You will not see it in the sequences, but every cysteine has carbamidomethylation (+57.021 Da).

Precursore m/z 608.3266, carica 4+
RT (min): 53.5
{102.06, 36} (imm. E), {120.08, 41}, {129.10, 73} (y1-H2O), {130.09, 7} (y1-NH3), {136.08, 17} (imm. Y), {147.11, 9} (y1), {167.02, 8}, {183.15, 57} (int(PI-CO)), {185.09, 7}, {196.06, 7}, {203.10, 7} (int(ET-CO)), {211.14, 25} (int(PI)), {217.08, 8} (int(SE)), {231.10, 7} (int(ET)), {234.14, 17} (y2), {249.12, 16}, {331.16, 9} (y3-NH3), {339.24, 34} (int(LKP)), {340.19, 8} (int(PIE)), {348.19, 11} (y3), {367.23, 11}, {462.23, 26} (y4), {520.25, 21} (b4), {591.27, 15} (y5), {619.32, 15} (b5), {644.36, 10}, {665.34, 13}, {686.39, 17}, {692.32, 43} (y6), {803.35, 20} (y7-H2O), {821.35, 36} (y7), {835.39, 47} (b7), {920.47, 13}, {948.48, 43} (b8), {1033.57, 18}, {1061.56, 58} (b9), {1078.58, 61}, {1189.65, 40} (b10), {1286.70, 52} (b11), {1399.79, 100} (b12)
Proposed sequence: YRAEVSELLKPIPIETENNSK
Match probability: 0.99
Not ruled out: n/a
Modified residues: none
Theoretical neutral mass: 2429.2802 Da
Cleavages seen: 15 of 20
Protein: Uncharacterized protein (HMPREF9195_02078, A0AA87NQD6)
Position in protein: 144-164

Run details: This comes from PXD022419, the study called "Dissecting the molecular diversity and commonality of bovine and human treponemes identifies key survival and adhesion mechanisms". The sample: material: cell pellet. Enzyme: trypsin. Mass spectrometer used: Q Exactive.